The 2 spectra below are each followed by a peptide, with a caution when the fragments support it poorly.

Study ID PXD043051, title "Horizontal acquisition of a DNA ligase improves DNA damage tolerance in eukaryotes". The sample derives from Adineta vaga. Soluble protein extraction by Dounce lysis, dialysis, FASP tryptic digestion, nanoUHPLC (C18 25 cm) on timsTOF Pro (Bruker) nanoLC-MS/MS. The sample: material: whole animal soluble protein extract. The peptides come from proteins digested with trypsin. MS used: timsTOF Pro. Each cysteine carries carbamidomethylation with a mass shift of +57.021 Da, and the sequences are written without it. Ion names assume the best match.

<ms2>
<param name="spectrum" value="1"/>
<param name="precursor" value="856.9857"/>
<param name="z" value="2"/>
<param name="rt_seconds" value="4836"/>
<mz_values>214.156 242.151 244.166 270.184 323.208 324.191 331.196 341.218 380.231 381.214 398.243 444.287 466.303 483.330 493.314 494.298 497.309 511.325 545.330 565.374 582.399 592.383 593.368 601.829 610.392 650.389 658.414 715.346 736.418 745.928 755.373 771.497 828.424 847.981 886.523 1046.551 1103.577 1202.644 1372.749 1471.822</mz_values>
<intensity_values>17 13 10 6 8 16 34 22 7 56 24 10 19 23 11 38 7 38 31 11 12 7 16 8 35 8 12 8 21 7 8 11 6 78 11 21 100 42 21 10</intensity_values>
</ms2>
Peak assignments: 244.166 [y2], 331.196 [y3], 444.287 [y4], 545.330 [y5], 658.414 [y6], 771.497 [y7], 886.523 [y8], 1046.551 [y9], 1103.577 [y10], 1202.644 [y11], 601.829 [y11(2+)], 1372.749 [y13], 1471.822 [y14], 736.418 [y14(2+)], 242.151 [b2], 341.218 [b3], 398.243 [b4], 511.325 [b5], 610.392 [b6], 323.208 [b3-H2O], 324.191 [b3-NH3], 380.231 [b4-H2O], 381.214 [b4-NH3], 493.314 [b5-H2O], 494.298 [b5-NH3], 592.383 [b6-H2O], 593.368 [b6-NH3], 650.389 [b7-NH3], 214.156 [a2], 483.330 [a5], 582.399 [a6], 847.981 [p-H2O(2+)]
First choice: QIVGLVGCDLLTISPK
Reliability: likely, 75%

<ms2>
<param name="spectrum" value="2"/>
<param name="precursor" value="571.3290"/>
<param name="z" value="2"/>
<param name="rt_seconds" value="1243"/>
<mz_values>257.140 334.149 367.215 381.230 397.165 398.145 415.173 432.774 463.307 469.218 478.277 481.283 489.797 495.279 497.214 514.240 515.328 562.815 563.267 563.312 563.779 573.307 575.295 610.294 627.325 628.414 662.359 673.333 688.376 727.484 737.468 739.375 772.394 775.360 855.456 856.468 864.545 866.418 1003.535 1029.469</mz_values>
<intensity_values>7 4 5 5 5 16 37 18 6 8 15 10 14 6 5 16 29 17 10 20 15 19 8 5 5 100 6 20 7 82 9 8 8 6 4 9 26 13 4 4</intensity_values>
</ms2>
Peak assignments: 515.328 [y4], 628.414 [y5], 727.484 [y6], 864.545 [y7], 432.774 [y7(2+)], 489.797 [y8(2+)], 415.173 [b3], 514.240 [b4], 627.325 [b5], 481.283 [y8-NH3(2+)], 397.165 [b3-H2O], 398.145 [b3-NH3], 497.214 [b4-NH3], 610.294 [b5-NH3], 562.815 [p-NH3(2+)], 563.312 [p-NH3(2+) iso1]
First choice: YNHVILVQR
Reliability: likely, 75%